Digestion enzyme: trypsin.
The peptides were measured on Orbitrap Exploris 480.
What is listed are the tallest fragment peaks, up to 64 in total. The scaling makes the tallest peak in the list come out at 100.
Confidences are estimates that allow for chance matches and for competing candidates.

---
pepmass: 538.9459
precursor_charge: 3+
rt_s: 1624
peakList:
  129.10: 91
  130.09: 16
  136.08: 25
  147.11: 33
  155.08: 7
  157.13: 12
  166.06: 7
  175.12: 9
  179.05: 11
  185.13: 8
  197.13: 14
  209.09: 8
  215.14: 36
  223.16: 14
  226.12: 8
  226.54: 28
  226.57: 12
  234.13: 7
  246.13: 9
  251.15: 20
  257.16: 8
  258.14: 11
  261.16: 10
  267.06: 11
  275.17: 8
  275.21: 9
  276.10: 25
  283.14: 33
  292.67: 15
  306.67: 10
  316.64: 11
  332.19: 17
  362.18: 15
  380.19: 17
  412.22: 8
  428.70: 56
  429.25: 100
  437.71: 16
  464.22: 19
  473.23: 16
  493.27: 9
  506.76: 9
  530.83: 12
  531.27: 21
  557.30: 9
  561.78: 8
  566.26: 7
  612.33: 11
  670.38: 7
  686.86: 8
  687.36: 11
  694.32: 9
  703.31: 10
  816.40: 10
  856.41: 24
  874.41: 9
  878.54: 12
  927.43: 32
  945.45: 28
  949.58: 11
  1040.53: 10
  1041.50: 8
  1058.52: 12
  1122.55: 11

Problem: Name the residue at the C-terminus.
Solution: Lysine, symbol K.

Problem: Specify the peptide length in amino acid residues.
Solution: 14 residues long.

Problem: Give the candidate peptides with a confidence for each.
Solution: ELHIHEDAIQPGQK [99%]

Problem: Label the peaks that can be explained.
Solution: y1 +K (147.11), y2 +Q (275.17), y3 +G (332.19), y4 +P (429.25), y5 +Q (557.30), y6 +I (670.38), y10 (1122.55), y10²⁺ (561.78), y12²⁺ +HI (686.86), b3 +ELH (380.19), b4 +I (493.27), b7 +HED (874.41), b7²⁺ (437.71), b8 +A (945.45), b8²⁺ (473.23), b9 +I (1058.52), y1-H2O (129.10), y1-NH3 (130.09), y2-H2O (257.16), y2-NH3 (258.14), y4-NH3 (412.22), b3-H2O (362.18), b5-H2O (612.33), b5-H2O²⁺ (306.67), b7-H2O (856.41), b7-H2O²⁺ (428.70), b8-H2O (927.43), b8-H2O²⁺ (464.22), b9-H2O (1040.53), a2 (215.14), int PG (155.08), int AI-CO (157.13), int AI (185.13), int LH-CO (223.16), int QP (226.12), int LH (251.15), int QPG (283.14), y12²⁺ 13C (687.36)

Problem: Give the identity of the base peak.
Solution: The peak at m/z 429.25 is assigned to y4, which represents the last 4 residues (PGQK), charge 1+.